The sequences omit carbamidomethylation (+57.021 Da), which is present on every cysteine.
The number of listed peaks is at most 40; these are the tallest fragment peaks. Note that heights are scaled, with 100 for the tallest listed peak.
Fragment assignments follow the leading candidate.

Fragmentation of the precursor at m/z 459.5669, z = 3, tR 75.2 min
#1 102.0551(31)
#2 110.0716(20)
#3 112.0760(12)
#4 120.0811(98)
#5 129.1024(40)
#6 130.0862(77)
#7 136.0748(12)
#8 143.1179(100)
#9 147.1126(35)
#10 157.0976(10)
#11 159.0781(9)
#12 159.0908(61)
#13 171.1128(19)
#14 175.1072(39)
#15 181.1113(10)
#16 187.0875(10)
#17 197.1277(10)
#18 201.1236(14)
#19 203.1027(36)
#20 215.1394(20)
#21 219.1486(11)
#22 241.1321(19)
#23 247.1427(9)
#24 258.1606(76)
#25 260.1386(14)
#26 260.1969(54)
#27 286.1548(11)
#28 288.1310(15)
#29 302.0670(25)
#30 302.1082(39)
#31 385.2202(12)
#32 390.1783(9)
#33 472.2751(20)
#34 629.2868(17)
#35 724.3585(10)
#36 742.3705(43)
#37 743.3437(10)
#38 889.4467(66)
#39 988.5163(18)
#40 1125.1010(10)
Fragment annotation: 102.0551 (E immonium), 110.0716 (H immonium), 120.0811 (F immonium), 129.1024 (y1-H2O), 130.0862 (y1-NH3), 147.1126 (y1), 159.0908 (W immonium), 175.1072 (a2), 203.1027 (b2), 219.1486 (internal VF-CO), 247.1427 (internal VF), 258.1606 (internal WV-CO), 286.1548 (internal WV), 385.2202 (y3), 629.2868 (y5), 724.3585 (y6-H2O), 742.3705 (y6), 889.4467 (y7), 988.5163 (y8)
Possible sequences:
#1 TTWVFLEDHTK [99%]
Modified residues: none | Molecular formula: C64H93N15O19 | Monoisotopic mass: 1375.6772 Da | From protein: (thale cress) hypothetical protein (At5g07900, A0A178URH7) | Location: 197-207 | Organism: Arabidopsis thaliana | Precursor neutral mass: 1375.679 Da

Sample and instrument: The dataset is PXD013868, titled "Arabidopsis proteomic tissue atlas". Material from Arabidopsis thaliana was analysed. Sample conditions: strain: Columbia-0; genotype: wild type. The proteins were cleaved with trypsin. Spectra were recorded on Q Exactive HF using HCD fragmentation.